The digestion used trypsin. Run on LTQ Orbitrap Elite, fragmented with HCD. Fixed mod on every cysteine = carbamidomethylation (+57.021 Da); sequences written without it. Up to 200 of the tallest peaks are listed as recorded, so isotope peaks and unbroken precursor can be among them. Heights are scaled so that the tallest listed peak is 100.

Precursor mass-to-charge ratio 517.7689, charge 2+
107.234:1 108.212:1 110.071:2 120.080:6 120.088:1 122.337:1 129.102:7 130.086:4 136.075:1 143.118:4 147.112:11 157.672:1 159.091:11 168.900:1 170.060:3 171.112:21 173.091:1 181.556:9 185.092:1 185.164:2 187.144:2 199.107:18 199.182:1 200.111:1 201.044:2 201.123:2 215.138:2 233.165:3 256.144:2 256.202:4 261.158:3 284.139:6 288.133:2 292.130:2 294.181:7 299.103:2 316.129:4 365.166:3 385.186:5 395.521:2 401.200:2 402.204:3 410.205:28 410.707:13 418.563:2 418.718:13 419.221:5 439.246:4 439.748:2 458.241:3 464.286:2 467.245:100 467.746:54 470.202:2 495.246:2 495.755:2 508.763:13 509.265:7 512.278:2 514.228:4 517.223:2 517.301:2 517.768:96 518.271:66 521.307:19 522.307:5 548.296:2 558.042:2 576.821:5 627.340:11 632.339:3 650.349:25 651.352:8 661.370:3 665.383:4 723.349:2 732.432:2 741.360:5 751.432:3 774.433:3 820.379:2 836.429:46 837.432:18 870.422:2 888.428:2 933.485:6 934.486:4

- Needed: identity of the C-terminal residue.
  Lysine (K)

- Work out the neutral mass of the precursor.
  Taking the proton mass 1.00728 off the m/z and then multiplying by 2 gives 1033.523 Da.

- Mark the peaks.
  y8 2+ 467.245 | precursor 2+ 517.768 | precursor 2+ iso1 518.271 | y8 2+ iso1 467.746 | y7 836.429 | y7-NH3 2+ 410.205 | y6 650.349 | a2 171.112 | y5 521.307 | y7 iso1 837.432 | b2 199.107 | precursor-H2O 2+ 508.763 | y7 2+ 418.718 | y7-NH3 2+ iso1 410.707 | immonium W 159.091 | y1 147.112 | y6 iso1 651.352 | y1-H2O 129.102 | y2 294.181 | precursor-H2O 2+ iso1 509.265 | y8 933.485 | immonium F 120.080 | internal PW 284.139 | y7 2+ iso1 419.221 | y5 iso1 522.307 | b7 741.360 | b3 385.186 | y1-NH3 130.086 | y8 iso1 934.486 | b4 514.228 | internal WE 316.129 | y6-H2O 632.339 | y5 2+ 261.158 | y8-H2O 2+ 458.241 | internal PW-CO 256.144 | y4 464.286 | b8 888.428 | internal WE-CO 288.133 | b7-H2O 723.349 | b8-H2O 870.422 | internal PWEG 470.202 | b2 iso1 200.111

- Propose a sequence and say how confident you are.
  TPWEGGLFK - 0.99

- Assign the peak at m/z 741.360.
  m/z 741.360 is due to b7, that is, the first 7 residues (TPWEGGL), charge 1+.

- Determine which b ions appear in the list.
  b2, b3, b4, b7 and b8.

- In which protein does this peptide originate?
  SUMO-conjugating enzyme UBC9 (Ube2i, P63280), residues 51 to 59.

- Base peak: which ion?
  What appears at m/z 467.245 is y8 2+, namely the last 8 residues (PWEGGLFK), charge 2+.